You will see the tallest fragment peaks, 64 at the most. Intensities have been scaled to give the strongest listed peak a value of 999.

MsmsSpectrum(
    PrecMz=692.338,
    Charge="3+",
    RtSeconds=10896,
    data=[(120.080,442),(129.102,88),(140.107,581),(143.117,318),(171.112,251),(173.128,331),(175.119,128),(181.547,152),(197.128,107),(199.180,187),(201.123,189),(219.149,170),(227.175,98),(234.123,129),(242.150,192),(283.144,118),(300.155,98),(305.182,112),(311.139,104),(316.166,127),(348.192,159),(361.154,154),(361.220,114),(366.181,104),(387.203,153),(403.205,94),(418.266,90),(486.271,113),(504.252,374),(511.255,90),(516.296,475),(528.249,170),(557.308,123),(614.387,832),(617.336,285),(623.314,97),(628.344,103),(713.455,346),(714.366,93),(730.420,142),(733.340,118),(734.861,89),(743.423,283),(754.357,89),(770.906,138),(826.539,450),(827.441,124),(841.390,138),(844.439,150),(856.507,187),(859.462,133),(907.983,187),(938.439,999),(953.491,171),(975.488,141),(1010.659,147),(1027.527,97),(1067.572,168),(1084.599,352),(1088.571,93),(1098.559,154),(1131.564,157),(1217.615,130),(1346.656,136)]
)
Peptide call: SIFYVPDMK[+56.0262]PSMFDVSR
Conf.: 0.90
PTMs: propionylation on K9 | Chemical formula: C95H143N21O27S2 | Calculated monoisotopic mass: 2073.9904 Da | Cleavages seen: 10 of 16 | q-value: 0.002 | Source protein: Heat shock protein 75 kDa, mitochondrial (TRAP1, Q12931) | Protein's organism: Homo sapiens | Neutral mass: 2073.992 Da
Assigned peaks:
- 938.439: y8
- 120.080: F immonium
- 173.128: a2
- 201.123: b2
- 528.249: internal-PDMK[+56.0262]
- 348.192: b3
- 841.390: y7
- 175.119: y1
- 733.340: y12^2
- 361.220: y3
- 623.314: y5
- 511.255: b4
- 754.357: y6

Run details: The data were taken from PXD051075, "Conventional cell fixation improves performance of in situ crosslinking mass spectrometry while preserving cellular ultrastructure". The study covers Escherichia coli and Homo sapiens. Sample details: strain: A549; material: cells; treatment: no fixation; dose: 1 mM labeling reagent; time: 30 min labeling; medium: Ham's F-12K with 10% FBS. Proteins were proteolysed with trypsin. Instrument: Orbitrap Eclipse; fragmentation: HCD.